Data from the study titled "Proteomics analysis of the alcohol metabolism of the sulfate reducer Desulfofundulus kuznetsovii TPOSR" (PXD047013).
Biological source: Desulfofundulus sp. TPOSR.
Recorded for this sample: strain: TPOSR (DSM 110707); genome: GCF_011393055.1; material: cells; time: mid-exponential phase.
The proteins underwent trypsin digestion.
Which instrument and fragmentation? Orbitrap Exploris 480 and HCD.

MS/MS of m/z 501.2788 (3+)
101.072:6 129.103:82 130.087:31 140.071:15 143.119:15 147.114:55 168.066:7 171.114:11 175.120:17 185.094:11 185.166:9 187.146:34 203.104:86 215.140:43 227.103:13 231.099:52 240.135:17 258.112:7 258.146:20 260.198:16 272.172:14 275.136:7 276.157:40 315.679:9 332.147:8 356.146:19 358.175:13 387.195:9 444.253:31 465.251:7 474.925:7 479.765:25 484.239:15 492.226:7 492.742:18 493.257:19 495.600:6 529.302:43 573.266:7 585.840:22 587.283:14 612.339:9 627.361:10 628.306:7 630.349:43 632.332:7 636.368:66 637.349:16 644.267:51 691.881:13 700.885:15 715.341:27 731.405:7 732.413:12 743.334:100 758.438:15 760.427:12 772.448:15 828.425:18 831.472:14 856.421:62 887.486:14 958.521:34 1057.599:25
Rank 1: TETLVAEKPEKEK [very high, 99%]
Matched intensity: 59%
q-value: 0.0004
Matched peaks: y1-18 (129.10), y1-17 (130.09), internal VA-28 (143.12), y1 (147.11), internal VA (171.11), internal TL-28 (187.15), a2 (203.10), internal TL (215.14), internal PE (227.10), b2 (231.10), y2-18 (258.15), y2 (276.16), y5^2+ (315.68), b3 (332.15), y7^2+ (444.25), y8^2+ (479.77), parent-17^3+ (495.60), y9^2+ (529.30), y10^2+ (585.84), y5-18 (612.34), y11-18^2+ (627.36), y5 (630.35), y11^2+ (636.37), y12-18^2+ (691.88), y12^2+ (700.89), y6 (758.44), y7 (887.49), y8 (958.52), y9 (1057.60)